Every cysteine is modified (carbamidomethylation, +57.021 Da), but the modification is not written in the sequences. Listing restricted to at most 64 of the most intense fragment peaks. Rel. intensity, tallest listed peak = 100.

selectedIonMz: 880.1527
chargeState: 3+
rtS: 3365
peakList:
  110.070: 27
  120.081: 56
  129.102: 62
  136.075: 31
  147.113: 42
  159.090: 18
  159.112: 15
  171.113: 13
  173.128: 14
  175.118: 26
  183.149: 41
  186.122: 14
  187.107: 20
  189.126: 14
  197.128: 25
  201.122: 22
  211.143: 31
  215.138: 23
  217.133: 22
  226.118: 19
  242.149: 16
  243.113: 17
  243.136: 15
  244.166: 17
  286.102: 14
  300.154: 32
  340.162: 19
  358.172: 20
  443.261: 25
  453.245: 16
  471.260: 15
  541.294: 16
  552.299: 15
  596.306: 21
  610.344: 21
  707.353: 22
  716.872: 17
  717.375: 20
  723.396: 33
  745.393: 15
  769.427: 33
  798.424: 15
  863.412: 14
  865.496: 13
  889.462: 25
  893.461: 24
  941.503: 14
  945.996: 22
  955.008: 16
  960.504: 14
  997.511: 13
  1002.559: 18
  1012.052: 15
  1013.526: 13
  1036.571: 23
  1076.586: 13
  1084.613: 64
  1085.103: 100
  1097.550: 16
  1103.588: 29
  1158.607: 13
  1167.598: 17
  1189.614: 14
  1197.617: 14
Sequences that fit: {"AGATGLPPTGKDISVSLAHELYSLLK": "60%"}
Precursor neutral mass: 2637.436 Da
Interpreted peaks:
y(1) +K 147.113
y(7) 865.496
y(8) +H 1002.559
y(20)(2+) 1084.613
b(5) 358.172
b(6) +L 471.260
y(1)-H2O 129.102
b(5)-H2O 340.162
b(6)-H2O 453.245
a(6) 443.261
immonium H 110.070
immonium Y 136.075

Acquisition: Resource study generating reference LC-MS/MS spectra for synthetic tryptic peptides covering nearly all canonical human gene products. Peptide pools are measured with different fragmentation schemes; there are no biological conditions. Sample details: run type: standard. Fragmentation = HCD. Origin: chemical peptide synthesis.